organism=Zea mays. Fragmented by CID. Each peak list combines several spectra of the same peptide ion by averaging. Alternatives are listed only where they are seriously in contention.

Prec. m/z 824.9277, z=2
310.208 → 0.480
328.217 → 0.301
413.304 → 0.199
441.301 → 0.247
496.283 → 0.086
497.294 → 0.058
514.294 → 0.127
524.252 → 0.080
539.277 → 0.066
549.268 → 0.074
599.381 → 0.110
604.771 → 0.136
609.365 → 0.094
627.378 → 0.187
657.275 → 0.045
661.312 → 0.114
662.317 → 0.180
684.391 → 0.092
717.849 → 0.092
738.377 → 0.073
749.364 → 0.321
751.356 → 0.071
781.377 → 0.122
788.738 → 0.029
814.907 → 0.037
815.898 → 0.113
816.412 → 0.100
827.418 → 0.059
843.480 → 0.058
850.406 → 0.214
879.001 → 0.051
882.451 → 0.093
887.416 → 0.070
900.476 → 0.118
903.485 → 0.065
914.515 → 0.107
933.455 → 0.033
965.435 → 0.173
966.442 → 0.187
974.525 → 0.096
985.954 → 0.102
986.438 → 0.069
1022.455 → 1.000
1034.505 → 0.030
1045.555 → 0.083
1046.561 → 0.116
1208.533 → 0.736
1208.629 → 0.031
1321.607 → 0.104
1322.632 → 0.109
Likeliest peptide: LTIIWGDTPQYWR
Estimated confidence: 99%
Alternative assignments: -
PTMs: none
Elemental formula: C79H113N19O20
Peak assignments:
310.208 b3-H2O
328.217 b3
413.304 a4
441.301 b4
514.294 internal TIIW
524.252 y3
599.381 a5
604.771 y9²⁺
609.365 b5-H2O
627.378 b5
661.312 y10²⁺
684.391 b6
717.849 y11²⁺
749.364 y5
815.898 precursor-H2O²⁺
816.412 precursor-NH3²⁺
850.406 y6
882.451 b8-H2O
900.476 b8
965.435 y7
966.442 y7 isotope
1022.455 y8
1208.533 y9
1321.607 y10